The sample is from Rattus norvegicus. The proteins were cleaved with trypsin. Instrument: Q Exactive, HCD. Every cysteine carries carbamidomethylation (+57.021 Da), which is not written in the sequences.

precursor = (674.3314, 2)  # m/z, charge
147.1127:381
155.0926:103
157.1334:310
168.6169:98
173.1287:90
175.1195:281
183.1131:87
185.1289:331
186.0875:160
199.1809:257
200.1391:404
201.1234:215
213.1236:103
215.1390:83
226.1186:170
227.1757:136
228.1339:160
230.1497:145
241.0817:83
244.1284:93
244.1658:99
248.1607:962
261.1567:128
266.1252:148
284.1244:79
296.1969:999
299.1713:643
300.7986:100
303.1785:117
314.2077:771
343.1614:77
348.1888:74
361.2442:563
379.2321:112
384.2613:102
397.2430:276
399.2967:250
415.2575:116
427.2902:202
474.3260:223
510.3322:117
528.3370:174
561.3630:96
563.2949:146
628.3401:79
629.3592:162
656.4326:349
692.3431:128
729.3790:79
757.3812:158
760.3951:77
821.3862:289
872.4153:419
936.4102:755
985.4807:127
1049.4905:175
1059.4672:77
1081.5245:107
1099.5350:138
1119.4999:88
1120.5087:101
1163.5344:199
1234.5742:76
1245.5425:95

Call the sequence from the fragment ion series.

A precursor at m/z 674.3314 with charge 2+ means a neutral mass of 1346.648 Da.

The y-ion series, read from the C-terminus, with a start of 19.018 (water plus a proton):
y1 175.1195: +156.1017 = R
y2 303.1785: +128.0590 = Q
y4 563.2949: +260.1164 = maybe L/I + M(+15.99), or P + Y; order not shown
y5 692.3431: +129.0482 = E
y6 821.3862: +129.0431 = E
y7 936.4102: +115.0240 = D
y8 1049.4905: +113.0803 = L/I
y9 1163.5344: +114.0439 = N
y10 1234.5742: +71.0398 = A
Spacing between the final y ion and MH+: 113.08 = L/I

From a start of one proton (1.007), the b ions read from the N-terminal end:
b2 185.1289: +184.1216 = maybe A + L/I; order not shown
b3 299.1713: +114.0424 = N

The steps fix LANLDEE[gap 260.1164]QR, where a mass stands for residues that they leave open. Leu and Ile weigh the same, so both are written L.

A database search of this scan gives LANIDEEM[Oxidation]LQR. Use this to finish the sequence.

260.1164 Da is M[Oxidation]L, whose residues add up to 260.119.
Whole peptide: calculated 1346.650 Da, measured 1346.648.

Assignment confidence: 99%
Ion assignments: 175.12 y_1; 303.18 y_2; 563.29 y_4; 692.34 y_5; 821.39 y_6; 936.41 y_7; 1049.49 y_8; 1163.53 y_9; 1234.57 y_10; 185.13 b_2; 299.17 b_3; 628.34 y_5-CH4SO; 757.38 y_6-CH4SO; 872.42 y_7-CH4SO; 1099.54 y_9-CH4SO; 157.13 a_2; 343.16 int NID